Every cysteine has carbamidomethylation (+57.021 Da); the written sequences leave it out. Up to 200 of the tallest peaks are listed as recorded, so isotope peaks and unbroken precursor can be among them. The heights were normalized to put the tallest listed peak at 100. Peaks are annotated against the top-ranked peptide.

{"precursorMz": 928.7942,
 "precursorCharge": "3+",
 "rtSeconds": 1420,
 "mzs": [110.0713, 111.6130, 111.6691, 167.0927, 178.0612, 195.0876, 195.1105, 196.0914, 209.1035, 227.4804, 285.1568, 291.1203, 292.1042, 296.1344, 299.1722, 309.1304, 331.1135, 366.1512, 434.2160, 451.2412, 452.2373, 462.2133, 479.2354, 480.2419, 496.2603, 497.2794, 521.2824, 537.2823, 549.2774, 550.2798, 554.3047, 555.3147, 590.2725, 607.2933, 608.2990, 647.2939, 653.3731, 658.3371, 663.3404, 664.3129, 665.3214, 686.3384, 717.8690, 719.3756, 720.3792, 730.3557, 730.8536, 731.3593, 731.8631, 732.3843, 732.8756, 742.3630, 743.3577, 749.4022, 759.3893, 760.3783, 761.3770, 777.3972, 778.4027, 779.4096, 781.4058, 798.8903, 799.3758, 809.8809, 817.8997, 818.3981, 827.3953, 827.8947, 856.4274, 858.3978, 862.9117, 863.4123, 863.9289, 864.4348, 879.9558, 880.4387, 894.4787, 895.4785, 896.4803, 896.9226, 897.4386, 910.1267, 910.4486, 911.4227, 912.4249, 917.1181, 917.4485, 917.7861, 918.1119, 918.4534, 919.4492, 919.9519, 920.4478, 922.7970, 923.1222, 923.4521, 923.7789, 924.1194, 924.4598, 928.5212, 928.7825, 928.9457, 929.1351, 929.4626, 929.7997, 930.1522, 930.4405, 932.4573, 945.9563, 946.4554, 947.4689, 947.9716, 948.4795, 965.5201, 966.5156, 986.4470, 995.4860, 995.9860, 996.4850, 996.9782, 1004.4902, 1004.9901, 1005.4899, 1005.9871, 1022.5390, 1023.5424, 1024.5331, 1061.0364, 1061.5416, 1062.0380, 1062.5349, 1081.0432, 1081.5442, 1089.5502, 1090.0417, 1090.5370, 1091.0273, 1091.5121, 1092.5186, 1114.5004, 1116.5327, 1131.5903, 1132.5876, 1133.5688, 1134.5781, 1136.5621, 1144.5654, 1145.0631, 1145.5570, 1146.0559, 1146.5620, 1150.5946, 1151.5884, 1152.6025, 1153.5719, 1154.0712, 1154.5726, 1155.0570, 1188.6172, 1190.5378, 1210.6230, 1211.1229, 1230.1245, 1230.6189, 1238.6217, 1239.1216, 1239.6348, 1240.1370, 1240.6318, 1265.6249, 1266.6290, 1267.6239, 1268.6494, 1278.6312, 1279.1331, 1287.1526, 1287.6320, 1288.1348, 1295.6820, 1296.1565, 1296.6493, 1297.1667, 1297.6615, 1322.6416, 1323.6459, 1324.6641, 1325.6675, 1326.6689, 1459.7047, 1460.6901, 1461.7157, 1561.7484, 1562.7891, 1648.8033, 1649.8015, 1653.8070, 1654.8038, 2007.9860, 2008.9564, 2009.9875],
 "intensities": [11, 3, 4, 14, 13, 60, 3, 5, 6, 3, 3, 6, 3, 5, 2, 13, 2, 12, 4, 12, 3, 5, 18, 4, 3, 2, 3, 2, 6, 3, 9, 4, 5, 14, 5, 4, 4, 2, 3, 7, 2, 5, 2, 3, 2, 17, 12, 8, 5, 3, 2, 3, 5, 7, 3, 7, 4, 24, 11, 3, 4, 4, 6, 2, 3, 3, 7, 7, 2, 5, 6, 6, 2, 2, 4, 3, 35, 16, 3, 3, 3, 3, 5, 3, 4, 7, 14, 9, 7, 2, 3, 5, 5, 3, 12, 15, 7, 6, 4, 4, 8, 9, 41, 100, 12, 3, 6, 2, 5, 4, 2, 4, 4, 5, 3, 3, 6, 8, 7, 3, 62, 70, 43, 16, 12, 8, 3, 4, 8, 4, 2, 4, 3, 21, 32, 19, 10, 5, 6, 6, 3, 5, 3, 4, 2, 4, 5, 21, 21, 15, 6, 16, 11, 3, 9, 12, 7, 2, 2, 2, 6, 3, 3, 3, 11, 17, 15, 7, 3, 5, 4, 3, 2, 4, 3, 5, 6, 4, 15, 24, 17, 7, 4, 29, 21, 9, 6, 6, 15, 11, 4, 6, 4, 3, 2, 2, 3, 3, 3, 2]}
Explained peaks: 497.2794 (y5), 554.3047 (y6), 653.3731 (y7), 894.4787 (y10), 965.5201 (y11), 1022.5390 (y12), 1150.5946 (y13), 1265.6249 (y14), 1322.6416 (y15), 1459.7047 (y16), 730.3557 (y16(2+)), 798.8903 (y17(2+)), 827.3953 (y18(2+)), 862.9117 (y19(2+)), 919.4492 (y20(2+)), 947.9716 (y21(2+)), 2007.9860 (y22), 1004.4902 (y22(2+)), 1061.0364 (y23(2+)), 1089.5502 (y24(2+)), 1153.5719 (y25(2+)), 1238.6217 (y27(2+)), 195.0876 (b2), 309.1304 (b3), 366.1512 (b4), 479.2354 (b5), 607.2933 (b6), 664.3129 (b7), 777.3972 (b8), 1131.5903 (b12), 1188.6172 (b13), 663.3404 (b14(2+)), 760.3783 (b16(2+)), 817.8997 (b17(2+)), 945.9563 (b20(2+)), 537.2823 (y6-NH3), 1133.5688 (y13-NH3), 818.3981 (y18-H2O(2+)), 995.4860 (y22-H2O(2+)), 1081.0432 (y24-NH3(2+)), 1145.0631 (y25-NH3(2+)), 1230.1245 (y27-NH3(2+)), 291.1203 (b3-H2O), 292.1042 (b3-NH3), 462.2133 (b5-NH3), 590.2725 (b6-NH3), 647.2939 (b7-NH3), 759.3893 (b8-H2O), 930.4405 (b10-NH3), 167.0927 (a2), 451.2412 (a5), 749.4022 (a8), 922.7970 (precursor-H2O(3+)), 923.1222 (precursor-NH3(3+)), 285.1568 (NGL internal), 299.1722 (GLQ internal), 549.2774 (P[+15.9949]GLAGH internal), 110.0713 (imm. H), 196.0914 (b2+i), 480.2419 (b5+i), 550.2798 (P[+15.9949]GLAGH internal+i), 608.2990 (b6+i), 665.3214 (b7+i), 730.8536 (y16(2+)+i), 731.3593 (y16(2+)+2i), 731.8631 (y16(2+)+3i), 778.4027 (b8+i), 779.4096 (b8+2i), 827.8947 (y18(2+)+i), 863.4123 (y19(2+)+i), 895.4785 (y10+i), 896.4803 (y10+2i), 919.9519 (y20(2+)+i), 920.4478 (y20(2+)+2i), 923.4521 (precursor-NH3(3+)+i), 923.7789 (precursor-NH3(3+)+2i), 924.1194 (precursor-NH3(3+)+3i), 946.4554 (b20(2+)+i), 948.4795 (y21(2+)+i), 966.5156 (y11+i), 995.9860 (y22-H2O(2+)+i), 996.4850 (y22-H2O(2+)+2i), 996.9782 (y22-H2O(2+)+3i), 1004.9901 (y22(2+)+i), 1005.4899 (y22(2+)+2i), 1005.9871 (y22(2+)+3i), 1023.5424 (y12+i), 1061.5416 (y23(2+)+i), 1062.0380 (y23(2+)+2i), 1062.5349 (y23(2+)+3i), 1081.5442 (y24-NH3(2+)+i), 1132.5876 (b12+i), 1134.5781 (y13-NH3+i), 1145.5570 (y25-NH3(2+)+i), 1146.0559 (y25-NH3(2+)+2i), 1146.5620 (y25-NH3(2+)+3i), 1151.5884 (y13+i), 1154.0712 (y25(2+)+i), 1154.5726 (y25(2+)+2i), 1230.6189 (y27-NH3(2+)+i), 1239.1216 (y27(2+)+i), 1266.6290 (y14+i), 1267.6239 (y14+2i), 1323.6459 (y15+i)
Top candidate: GHNGLQGLP[+15.9949]GLAGHHGDQGAP[+15.9949]GAVGPAGPR [75%]
Measured neutral mass: 2783.361 Da

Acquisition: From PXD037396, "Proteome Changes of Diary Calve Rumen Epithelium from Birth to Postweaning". This one is from Bos taurus. Sample conditions: strain: Holstein; material: rumen epithelium. The digest was prepared with trypsin. MS/MS on Q Exactive HF, fragmentation by HCD.